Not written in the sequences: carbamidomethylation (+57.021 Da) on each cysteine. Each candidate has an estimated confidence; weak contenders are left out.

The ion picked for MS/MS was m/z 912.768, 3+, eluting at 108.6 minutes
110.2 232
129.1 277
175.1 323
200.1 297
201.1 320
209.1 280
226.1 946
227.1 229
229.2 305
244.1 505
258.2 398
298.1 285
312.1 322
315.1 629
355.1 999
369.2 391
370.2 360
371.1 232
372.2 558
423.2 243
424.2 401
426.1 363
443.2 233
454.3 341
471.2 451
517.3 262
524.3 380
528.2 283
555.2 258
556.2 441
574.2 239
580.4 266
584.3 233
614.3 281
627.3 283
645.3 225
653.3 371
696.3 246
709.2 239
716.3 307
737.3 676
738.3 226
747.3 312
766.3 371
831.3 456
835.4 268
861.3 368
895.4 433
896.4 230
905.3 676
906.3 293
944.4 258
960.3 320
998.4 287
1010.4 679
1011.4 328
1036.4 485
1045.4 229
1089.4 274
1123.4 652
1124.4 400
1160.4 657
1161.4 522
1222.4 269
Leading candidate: DPVM(ox)DYPAMAQDLLDTLDAQQIEK
Confidence in the match: 0.99
Alternatives: nothing close
Formula: C117H186N28O43S2 | Share of listed intensity explained: 29% | Cleavages seen: 12 of 23
Peak assignments: 517.3 (y4), 645.3 (y5), 716.3 (y6), 831.3 (y7), 944.4 (y8), 1045.4 (y9), 1160.4 (y10), 312.1 (b3), 574.2 (b5), 737.3 (b6), 905.3 (b8), 1036.4 (b9), 129.1 (y1-H2O), 627.3 (y5-H2O), 1089.4 (b10-H2O), 709.2 (a6), 738.3 (b6 isotope), 906.3 (b8 isotope), 1161.4 (y10 isotope)

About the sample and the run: The material is from Salmonella phage SPN3US. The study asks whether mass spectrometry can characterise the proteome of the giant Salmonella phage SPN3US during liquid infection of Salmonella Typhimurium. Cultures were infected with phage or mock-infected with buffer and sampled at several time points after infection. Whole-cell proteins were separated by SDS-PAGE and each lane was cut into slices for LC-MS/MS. Sample conditions: material: cells; medium: M9CA medium with glucose. The protein sample was treated with trypsin for digestion. The mass spectrometer was Orbitrap Fusion Lumos. Fragment masses are of low resolution, good to about 0.5 m/z.